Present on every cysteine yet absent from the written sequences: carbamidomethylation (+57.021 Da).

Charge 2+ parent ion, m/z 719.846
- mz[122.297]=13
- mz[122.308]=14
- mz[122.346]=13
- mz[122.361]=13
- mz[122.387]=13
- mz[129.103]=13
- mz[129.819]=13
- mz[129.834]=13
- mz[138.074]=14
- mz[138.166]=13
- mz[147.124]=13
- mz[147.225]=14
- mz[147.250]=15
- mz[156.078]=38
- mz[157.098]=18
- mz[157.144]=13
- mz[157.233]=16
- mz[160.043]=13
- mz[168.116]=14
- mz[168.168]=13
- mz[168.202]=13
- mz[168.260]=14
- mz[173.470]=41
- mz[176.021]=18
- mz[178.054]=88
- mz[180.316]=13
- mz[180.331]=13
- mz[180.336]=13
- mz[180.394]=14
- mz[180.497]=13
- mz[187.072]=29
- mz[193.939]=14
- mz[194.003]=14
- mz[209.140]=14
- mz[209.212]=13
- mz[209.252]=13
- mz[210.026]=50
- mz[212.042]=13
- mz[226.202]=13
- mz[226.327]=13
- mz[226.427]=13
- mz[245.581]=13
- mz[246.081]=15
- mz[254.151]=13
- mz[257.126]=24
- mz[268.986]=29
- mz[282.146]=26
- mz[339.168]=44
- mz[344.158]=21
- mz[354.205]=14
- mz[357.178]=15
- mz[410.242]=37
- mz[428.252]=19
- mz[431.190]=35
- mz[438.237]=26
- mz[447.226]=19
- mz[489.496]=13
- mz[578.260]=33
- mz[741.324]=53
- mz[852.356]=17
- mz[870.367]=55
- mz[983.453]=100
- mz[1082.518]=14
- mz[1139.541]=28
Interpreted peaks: 156.078 = y1 +H, 257.126 = y2 +T, 344.158 = y3 +S, 431.190 = y4 +S, 578.260 = y5 +F, 741.324 = y6 +Y, 870.367 = y7 +E, 983.453 = y8 +L, 1082.518 = y9 +V, 1139.541 = y10 +G, 187.072 = b2 +EG, 357.178 = b4 +LG, 852.356 = y7-H2O, 282.146 = b3-H2O, 339.168 = b4-H2O, 438.237 = b5-H2O
Top hit: EGLGVLEYFSSTH (99%)
Monoisotopic mass: 1437.6776 Da
Matched intensity: 40%
Backbone bonds with an ion: 11 of 12
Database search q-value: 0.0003
Precursor neutral mass: 1437.677 Da

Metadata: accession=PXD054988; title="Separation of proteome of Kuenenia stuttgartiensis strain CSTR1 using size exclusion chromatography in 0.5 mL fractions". The sample under study is from Candidatus Kuenenia stuttgartensis. The protein sample was treated with trypsin for digestion. Spectra were recorded on Orbitrap Fusion using HCD fragmentation.